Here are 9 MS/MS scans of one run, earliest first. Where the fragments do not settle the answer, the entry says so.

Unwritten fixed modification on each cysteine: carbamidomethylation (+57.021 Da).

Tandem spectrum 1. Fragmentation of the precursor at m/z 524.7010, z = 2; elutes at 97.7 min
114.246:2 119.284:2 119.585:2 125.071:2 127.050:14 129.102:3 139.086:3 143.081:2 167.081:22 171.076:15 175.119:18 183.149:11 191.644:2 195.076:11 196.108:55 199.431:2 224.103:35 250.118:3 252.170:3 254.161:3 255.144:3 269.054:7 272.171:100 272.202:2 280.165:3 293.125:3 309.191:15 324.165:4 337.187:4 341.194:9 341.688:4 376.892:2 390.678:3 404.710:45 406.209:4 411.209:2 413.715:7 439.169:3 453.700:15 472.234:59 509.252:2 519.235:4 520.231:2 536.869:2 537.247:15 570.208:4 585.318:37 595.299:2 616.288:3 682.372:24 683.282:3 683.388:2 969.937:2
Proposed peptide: TS(+79.97)PIMS(+79.97)PR [75%]; or T(+79.97)SPIMS(+79.97)PR [20%]
Peak labels (first sequence): {"b2-H3PO4": 171.076, "y1": 175.119, "y2-H2O": 254.161, "y2-NH3": 255.144, "b2": 269.054, "y2": 272.171, "y3-H3PO4": 341.194, "y6-H3PO4++": 341.688, "y6++": 390.678, "y3": 439.169, "y4-H3PO4": 472.234, "y4": 570.208, "y5-H3PO4": 585.318, "y6-H3PO4": 682.372}

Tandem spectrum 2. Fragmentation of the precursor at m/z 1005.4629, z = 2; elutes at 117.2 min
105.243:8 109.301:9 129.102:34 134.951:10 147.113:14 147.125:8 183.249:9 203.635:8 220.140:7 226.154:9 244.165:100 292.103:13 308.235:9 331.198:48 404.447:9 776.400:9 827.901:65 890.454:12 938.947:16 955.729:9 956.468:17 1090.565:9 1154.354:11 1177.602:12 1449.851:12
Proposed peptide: ST(+79.97)PSHGSVSSLNSTGSLSPK [30%]; or STPS(+79.97)HGSVSSLNSTGSLSPK [30%]; or STPSHGS(+79.97)VSSLNSTGSLSPK [15%]; or S(+79.97)TPSHGSVSSLNSTGSLSPK [15%]
Peak labels (first sequence): {"y1-H2O": 129.102, "y1": 147.113, "y2-H2O": 226.154, "y2": 244.165, "y3": 331.198, "y8": 776.400, "y9": 890.454, "precursor-H3PO4++": 956.468, "y11": 1090.565, "y12": 1177.602}

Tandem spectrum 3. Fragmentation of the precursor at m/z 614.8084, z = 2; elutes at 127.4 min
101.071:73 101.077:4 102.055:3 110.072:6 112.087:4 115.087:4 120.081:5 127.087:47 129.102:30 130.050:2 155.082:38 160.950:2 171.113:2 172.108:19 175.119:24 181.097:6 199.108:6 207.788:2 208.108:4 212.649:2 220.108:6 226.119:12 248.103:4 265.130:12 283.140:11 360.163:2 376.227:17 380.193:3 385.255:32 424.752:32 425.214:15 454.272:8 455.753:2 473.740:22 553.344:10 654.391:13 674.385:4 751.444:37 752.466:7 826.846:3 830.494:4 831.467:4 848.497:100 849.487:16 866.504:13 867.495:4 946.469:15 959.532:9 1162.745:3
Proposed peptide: GPQPPTVS(+79.97)PIR [98%]
Theoretical neutral mass: 1227.6013 Da
Bonds covered: 5 of 10
Residues the ladder does not order: G1-P2, P5-S8, P9-I10
Peak labels: {"Imm-Q": 101.071, "Imm-R-NH3": 112.087, "a2": 127.087, "b2": 155.082, "int PT-CO": 171.113, "y1": 175.119, "int PT-H2O": 181.097, "int PT": 199.108, "int PQ": 226.119, "b3-H2O": 265.130, "b3": 283.140, "y7-H3PO4++": 376.227, "b4": 380.193, "y3": 385.255, "y8-H3PO4++": 424.752, "y7++": 425.214, "y4-H3PO4": 454.272, "y8++": 473.740, "y5-H3PO4": 553.344, "y6-H3PO4": 654.391, "y7-H3PO4": 751.444, "y8-H3PO4": 848.497, "y8": 946.469}

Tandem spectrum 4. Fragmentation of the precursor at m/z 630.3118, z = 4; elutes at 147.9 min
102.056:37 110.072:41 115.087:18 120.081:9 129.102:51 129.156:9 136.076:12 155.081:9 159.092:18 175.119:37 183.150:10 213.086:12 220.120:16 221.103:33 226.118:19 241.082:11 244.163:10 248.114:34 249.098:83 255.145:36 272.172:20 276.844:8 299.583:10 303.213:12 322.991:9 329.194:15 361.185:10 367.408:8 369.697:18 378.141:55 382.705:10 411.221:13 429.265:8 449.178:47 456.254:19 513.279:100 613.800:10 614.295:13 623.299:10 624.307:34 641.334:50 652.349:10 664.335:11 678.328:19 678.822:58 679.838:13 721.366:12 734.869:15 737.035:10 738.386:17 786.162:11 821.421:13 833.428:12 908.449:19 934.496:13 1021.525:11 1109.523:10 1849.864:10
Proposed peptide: QHEAPS(+79.97)NRPLNELLTPQGPSPR [85%]
Theoretical neutral mass: 2517.2125 Da
Bonds covered: 6 of 21
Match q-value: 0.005
Residues the ladder does not order: Q1-T15, P19-S20
Peak labels: {"Imm-E": 102.056, "Imm-H": 110.072, "int GP": 155.081, "y1": 175.119, "y4-NH3++": 220.120, "int PQ": 226.118, "b2-H2O": 248.114, "b2-NH3": 249.098, "y2-NH3": 255.145, "y2": 272.172, "y7-NH3++": 361.185, "y7++": 369.697, "b3-NH3": 378.141, "y8-H2O++": 411.221, "b4-NH3": 449.178, "y4": 456.254, "y5": 513.279, "b11-H3PO4++": 613.800, "y6-NH3": 624.307, "y6": 641.334, "b12-H3PO4++": 678.328, "y7-NH3": 721.366, "b13-H3PO4++": 734.869, "y7": 738.386, "y8-H2O": 821.421, "y9-H2O": 934.496}

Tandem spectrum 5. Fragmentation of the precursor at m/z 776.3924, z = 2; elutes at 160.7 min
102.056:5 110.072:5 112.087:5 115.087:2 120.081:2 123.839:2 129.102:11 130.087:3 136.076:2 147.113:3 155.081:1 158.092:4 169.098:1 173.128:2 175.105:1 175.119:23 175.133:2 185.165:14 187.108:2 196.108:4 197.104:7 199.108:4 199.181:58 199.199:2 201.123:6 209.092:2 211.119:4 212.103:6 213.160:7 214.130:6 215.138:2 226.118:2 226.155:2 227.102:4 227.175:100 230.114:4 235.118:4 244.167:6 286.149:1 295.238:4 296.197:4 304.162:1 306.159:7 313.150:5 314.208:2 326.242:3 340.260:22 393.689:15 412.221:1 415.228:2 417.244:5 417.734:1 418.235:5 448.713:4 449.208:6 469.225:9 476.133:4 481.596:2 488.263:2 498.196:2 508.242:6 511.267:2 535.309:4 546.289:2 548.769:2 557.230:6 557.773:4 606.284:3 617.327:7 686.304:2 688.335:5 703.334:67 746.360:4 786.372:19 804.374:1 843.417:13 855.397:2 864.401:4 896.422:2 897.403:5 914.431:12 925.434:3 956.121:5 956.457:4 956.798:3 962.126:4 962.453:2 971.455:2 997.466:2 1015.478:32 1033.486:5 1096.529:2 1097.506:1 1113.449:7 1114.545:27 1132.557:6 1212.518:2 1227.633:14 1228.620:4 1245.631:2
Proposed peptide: ILIVTQT(+79.97)PHYMR [98%]
Theoretical neutral mass: 1550.7680 Da
Bonds covered: 8 of 11
Residues the ladder does not order: T5-T7
Peak labels: {"Imm-H": 110.072, "Imm-R-NH3": 112.087, "Imm-Y": 136.076, "y1-NH3": 158.092, "int VT-CO": 173.128, "y1": 175.119, "int IV-CO": 185.165, "a2": 199.181, "int VT": 201.123, "int TQ-H2O": 212.103, "int IV": 213.160, "b2": 227.175, "int TQ": 230.114, "int PH": 235.118, "int IVT-H2O": 296.197, "y2": 306.159, "int IVT": 314.208, "int LIV": 326.242, "b3": 340.260, "y6-H3PO4++": 393.689, "y3": 469.225, "y7-NH3++": 498.196, "y8-H3PO4++": 508.242, "y8++": 557.230, "y9-H3PO4++": 557.773, "y4": 606.284, "y5-NH3": 686.304, "y5": 703.334, "y6-H3PO4": 786.372, "y7-H3PO4": 914.431, "y8-H3PO4": 1015.478, "y8": 1113.449, "y9-H3PO4": 1114.545, "y9": 1212.518, "y10-H3PO4": 1227.633, "b10-H2O": 1228.620}

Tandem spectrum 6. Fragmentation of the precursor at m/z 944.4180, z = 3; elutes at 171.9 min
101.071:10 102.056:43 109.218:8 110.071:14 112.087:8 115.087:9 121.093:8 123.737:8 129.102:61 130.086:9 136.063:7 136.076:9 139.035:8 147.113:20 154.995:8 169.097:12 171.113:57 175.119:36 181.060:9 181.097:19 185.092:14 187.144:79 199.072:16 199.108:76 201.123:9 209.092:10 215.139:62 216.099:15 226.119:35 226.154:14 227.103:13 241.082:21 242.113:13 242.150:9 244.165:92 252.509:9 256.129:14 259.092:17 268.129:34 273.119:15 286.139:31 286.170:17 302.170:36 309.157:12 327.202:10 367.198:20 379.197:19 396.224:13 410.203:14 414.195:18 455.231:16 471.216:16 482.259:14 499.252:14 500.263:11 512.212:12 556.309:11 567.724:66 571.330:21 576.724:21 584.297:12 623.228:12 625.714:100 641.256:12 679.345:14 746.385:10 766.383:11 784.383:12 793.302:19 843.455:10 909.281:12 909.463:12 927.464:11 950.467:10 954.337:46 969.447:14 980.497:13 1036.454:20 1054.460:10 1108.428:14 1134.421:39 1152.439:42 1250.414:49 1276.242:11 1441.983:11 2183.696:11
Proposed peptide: TLSPTPASATAPTSQGIPTS(+79.97)DEEST(+79.97)PK [75%]; or TLSPTPASATAPTSQGIPTS(+79.97)DEES(+79.97)TPK [10%]
Peak labels (first sequence): {"Imm-Q": 101.071, "Imm-E": 102.056, "y1-H2O": 129.102, "y1-NH3": 130.086, "y1": 147.113, "a2": 187.144, "b2": 215.139, "y2-H2O": 226.154, "y2": 244.165, "int PAS": 256.129, "int SPT-H2O": 268.129, "int SQG": 273.119, "int SPT": 286.139, "b3": 302.170, "y3-H3PO4": 327.202, "int PTPA": 367.198, "int QGIP": 396.224, "int PTSQ": 414.195, "int PTSQG": 471.216, "b5-H2O": 482.259, "int PASATA": 499.252, "b5": 500.263, "y4": 512.212, "y10-H3PO4++": 576.724, "y10++": 625.714, "y5": 641.256, "b10-H2O": 909.463, "b10": 927.464, "y8-H3PO4": 954.337, "b11-H2O": 980.497, "y10-H3PO4": 1152.439, "y10": 1250.414}

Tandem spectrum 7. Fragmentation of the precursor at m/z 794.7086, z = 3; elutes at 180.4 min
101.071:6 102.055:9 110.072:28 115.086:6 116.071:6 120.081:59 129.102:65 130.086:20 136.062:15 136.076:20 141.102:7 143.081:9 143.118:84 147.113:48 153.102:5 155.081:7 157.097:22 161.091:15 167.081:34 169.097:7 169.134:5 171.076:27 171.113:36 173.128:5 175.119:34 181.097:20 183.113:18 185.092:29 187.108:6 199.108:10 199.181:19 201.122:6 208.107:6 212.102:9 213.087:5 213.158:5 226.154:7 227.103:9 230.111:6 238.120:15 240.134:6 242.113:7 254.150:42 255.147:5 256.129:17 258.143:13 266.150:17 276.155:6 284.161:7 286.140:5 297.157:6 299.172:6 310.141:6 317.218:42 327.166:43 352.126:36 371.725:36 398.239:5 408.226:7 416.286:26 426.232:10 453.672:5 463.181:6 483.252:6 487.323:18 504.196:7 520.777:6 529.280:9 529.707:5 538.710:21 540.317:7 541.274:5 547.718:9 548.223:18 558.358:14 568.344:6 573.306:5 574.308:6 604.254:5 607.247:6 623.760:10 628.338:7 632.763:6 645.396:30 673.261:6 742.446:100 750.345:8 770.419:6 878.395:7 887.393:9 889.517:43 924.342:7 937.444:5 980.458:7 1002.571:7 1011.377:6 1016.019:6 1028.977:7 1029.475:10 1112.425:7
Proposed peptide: AVTPENHES(+79.97)M(+15.99)TSIFPSAAVGLK [30%]; or AVTPENHESM(+15.99)T(+79.97)SIFPSAAVGLK [25%]; or AVTPENHESM(+15.99)TS(+79.97)IFPSAAVGLK [20%]; or AVT(+79.97)PENHESM(+15.99)TSIFPSAAVGLK [15%]
Peak labels (first sequence): {"Imm-E": 102.055, "Imm-H": 110.072, "int AA-CO": 115.086, "Imm-F": 120.081, "y1-H2O": 129.102, "y1-NH3": 130.086, "int AA": 143.081, "a2": 143.118, "y1": 147.113, "b2-H2O": 153.102, "int VG": 157.097, "int PS-H2O": 167.081, "b2": 171.113, "int VT-CO": 173.128, "int TP-H2O": 181.097, "int VT-H2O": 183.113, "int PS": 185.092, "int TP": 199.108, "int VT": 201.122, "int SAA-H2O": 212.102, "int PE": 227.103, "int SAA": 230.111, "int PSA-H2O": 238.120, "b3-H2O": 254.150, "int PSA": 256.129, "int AAVG": 299.172, "y3": 317.218, "int PSAA": 327.166, "y8++": 371.725, "y4": 416.286, "int PSAAV": 426.232, "y5": 487.323, "y6": 558.358, "int PENHE": 607.247, "y7": 645.396, "y8": 742.446, "b8": 878.395, "y9": 889.517}

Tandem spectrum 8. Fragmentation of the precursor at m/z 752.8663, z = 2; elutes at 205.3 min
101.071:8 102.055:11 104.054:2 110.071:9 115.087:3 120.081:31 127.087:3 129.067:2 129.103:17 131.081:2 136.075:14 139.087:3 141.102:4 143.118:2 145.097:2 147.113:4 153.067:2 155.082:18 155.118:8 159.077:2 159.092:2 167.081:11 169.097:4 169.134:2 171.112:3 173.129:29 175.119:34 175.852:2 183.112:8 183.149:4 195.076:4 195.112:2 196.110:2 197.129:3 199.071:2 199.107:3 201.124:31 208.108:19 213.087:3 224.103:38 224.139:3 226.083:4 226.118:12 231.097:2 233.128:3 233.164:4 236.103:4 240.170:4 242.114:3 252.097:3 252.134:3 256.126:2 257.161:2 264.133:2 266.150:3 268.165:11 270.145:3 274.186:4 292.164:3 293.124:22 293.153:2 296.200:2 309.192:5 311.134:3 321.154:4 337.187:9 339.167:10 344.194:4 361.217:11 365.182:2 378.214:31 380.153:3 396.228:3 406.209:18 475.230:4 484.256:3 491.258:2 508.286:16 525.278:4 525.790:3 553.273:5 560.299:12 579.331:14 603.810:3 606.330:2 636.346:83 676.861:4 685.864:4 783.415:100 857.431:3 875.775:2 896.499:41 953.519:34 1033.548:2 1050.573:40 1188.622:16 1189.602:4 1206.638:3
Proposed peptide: LSSS(+79.97)PGLFGAFSVR [95%]
Theoretical neutral mass: 1503.7123 Da
Bonds covered: 10 of 13
Residues the ladder does not order: L1-S2, S3-S4, G9-A10
Peak labels: {"int GA-CO": 101.071, "Imm-F": 120.081, "int PG-CO": 127.087, "int GA": 129.067, "int GL-CO": 143.118, "int PG": 155.082, "int GL": 171.112, "a2": 173.129, "y1": 175.119, "b2-H2O": 183.112, "b2": 201.124, "y2-NH3": 257.161, "int PGL": 268.165, "b3-H2O": 270.145, "y2": 274.186, "y3-NH3": 344.194, "y3": 361.217, "y4-NH3": 491.258, "y4": 508.286, "y10++": 525.790, "y11-H3PO4++": 560.299, "y6": 636.346, "y7": 783.415, "y8": 896.499, "y9": 953.519, "y10-NH3": 1033.548, "y10": 1050.573}

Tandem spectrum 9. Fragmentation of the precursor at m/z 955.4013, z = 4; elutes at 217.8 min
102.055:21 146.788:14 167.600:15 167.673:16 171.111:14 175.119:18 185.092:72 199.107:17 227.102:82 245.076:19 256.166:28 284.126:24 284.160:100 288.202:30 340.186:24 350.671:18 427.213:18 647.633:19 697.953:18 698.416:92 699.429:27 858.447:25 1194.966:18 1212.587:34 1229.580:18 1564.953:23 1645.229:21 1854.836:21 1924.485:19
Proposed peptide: (+42.01)-AAVFDLDLETEEGS(+79.97)EGEGEPELS(+79.97)PADACPLAELR [35%]; or (+42.01)-AAVFDLDLET(+79.97)EEGSEGEGEPELS(+79.97)PADACPLAELR [20%]
Peak labels (first sequence): {"Imm-E": 102.055, "int AV": 171.111, "y1": 175.119, "b2": 185.092, "int EP-CO": 199.107, "int EP": 227.102, "a3": 256.166, "b3": 284.160, "y2": 288.202, "int PEL": 340.186, "y6": 698.416, "y7": 858.447}

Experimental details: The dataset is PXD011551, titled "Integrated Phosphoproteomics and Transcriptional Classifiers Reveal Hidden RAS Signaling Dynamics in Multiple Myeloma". Sample species: Homo sapiens. Experimental condition: health: multiple myeloma; strain: MM.1S; extract: phosphopeptide enrichment (Fe3+-IMAC). The enzyme used for digestion was trypsin. Instrument = Q Exactive Plus; fragmentation = HCD.